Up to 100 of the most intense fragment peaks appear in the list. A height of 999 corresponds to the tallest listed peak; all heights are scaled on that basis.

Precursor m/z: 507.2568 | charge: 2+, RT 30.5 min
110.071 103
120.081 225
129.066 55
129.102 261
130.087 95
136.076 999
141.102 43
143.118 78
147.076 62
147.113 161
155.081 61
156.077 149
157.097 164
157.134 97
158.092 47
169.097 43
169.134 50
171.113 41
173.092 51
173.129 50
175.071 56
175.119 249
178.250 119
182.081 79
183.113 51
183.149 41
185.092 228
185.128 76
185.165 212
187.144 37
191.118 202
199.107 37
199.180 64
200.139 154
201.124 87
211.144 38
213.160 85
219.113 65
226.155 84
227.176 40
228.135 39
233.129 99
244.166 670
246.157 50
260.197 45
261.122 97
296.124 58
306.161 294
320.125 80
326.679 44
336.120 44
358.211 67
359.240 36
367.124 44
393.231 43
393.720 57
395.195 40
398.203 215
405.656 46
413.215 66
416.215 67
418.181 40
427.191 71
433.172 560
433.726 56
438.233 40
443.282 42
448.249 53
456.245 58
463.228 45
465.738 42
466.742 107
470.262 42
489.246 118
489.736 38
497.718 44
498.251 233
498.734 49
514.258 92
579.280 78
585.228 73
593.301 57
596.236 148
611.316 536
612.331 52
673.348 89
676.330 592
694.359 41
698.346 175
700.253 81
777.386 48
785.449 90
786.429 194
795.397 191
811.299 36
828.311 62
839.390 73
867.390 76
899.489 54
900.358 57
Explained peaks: y1 156.077; y4 413.215; y5 514.258; y6 611.316; y6²⁺ 306.161; y7 698.346; y8 795.397; y8²⁺ 398.203; y9²⁺ 433.726; b2 219.113; y6-H2O 593.301; y8-H2O 777.386; a2 191.118; prec-H2O²⁺ 498.251; int(PTGSL) 456.245; immonium H 110.071; immonium F 120.081
Likeliest peptide: FAPSPTGSLH
Chance of being right: 99%
Modifications: none
Molecular formula: C46H68N12O14
Calculated monoisotopic mass: 1012.4978 Da
Error: +1.2 ppm
Intensity explained: 24%
Cleavages seen: 7 of 9
Termini: one end was not made by the enzyme
Residues the ladder does not order: G7-L9

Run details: Sampled organism(s): Moorella thermoacetica ATCC 39073. The sample: strain: ATCC 39073. Protease: trypsin. Instrument = Orbitrap Fusion Lumos; fragmentation = HCD.